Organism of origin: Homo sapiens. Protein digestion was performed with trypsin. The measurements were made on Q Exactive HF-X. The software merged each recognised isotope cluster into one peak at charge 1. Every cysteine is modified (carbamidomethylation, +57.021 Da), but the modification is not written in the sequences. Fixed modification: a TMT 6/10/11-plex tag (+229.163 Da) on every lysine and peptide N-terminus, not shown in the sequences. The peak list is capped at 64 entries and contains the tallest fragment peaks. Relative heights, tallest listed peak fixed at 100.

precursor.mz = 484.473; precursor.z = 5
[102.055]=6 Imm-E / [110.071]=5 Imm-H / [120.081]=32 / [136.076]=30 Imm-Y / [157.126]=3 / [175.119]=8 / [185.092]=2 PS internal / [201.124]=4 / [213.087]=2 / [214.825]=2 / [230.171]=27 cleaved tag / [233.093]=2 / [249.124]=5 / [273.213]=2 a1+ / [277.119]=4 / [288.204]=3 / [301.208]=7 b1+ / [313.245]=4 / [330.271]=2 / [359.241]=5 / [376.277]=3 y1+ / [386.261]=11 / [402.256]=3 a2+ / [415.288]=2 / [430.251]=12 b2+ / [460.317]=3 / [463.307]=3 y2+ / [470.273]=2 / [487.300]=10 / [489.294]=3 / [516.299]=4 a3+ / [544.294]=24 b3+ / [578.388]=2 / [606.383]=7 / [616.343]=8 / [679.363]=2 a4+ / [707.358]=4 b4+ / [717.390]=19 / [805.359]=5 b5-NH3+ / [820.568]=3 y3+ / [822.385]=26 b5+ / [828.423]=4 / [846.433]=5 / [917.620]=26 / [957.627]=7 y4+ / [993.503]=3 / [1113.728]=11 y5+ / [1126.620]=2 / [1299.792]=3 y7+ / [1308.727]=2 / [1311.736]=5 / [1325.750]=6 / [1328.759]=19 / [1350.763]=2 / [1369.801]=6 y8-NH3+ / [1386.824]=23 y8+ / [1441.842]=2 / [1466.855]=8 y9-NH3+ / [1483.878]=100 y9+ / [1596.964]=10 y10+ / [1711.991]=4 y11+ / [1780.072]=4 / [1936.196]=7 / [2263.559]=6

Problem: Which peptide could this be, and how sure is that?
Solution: {"AENYDIPSADRHKSK": "99%"}

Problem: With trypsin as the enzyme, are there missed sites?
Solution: Yes, 2; the enzyme did not cut after R11 and K13.